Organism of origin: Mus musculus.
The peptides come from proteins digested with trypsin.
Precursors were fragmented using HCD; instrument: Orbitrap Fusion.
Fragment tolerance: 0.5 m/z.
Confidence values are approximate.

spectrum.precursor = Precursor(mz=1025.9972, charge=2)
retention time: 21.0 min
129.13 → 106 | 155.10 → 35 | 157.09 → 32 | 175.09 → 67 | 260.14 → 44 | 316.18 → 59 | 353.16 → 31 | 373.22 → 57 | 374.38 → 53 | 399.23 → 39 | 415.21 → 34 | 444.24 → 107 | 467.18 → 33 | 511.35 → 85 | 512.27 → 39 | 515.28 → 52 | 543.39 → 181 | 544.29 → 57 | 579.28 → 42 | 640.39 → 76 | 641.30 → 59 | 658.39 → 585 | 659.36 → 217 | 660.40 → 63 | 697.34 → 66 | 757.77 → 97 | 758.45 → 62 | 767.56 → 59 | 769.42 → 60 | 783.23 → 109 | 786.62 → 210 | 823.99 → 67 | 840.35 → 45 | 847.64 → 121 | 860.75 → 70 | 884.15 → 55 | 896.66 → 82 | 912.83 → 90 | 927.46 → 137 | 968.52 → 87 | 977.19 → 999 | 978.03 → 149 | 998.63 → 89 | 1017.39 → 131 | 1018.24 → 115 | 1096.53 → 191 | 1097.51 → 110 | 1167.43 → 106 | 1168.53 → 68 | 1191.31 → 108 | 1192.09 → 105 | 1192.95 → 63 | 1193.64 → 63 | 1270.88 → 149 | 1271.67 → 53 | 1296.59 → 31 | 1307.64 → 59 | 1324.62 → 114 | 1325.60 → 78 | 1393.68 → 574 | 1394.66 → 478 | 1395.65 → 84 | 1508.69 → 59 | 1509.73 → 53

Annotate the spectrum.
- 175.09: y1
- 511.35: y4
- 769.42: y6
- 1096.53: y9
- 1167.43: y10
- 1296.59: y11
- 1393.68: y12
- 1508.69: y13
- 896.66: y16++
- 260.14: b2
- 373.22: b3
- 444.24: b4
- 543.39: b5
- 658.39: b6
- 157.09: y1-H2O
- 515.28: a5
- 512.27: y4 M+1
- 544.29: b5 M+1
- 659.36: b6 M+1
- 1097.51: y9 M+1
- 1168.53: y10 M+1
- 1394.66: y12 M+1
- 1509.73: y13 M+1

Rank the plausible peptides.
KMLAVDPEAPTEEEHAQR
Posterior probability: 99%

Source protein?
Inositol-trisphosphate 3-kinase A (Itpka, Q8R071), residues 289 to 306.

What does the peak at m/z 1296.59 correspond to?
At m/z 1296.59: y11, corresponding to the last 11 residues (EAPTEEEHAQR), charge 1+.

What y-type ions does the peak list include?
y1, y4, y6, y9, y10, y11, y12, y13 and y16.

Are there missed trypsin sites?
The number of missed sites is 1: after K1.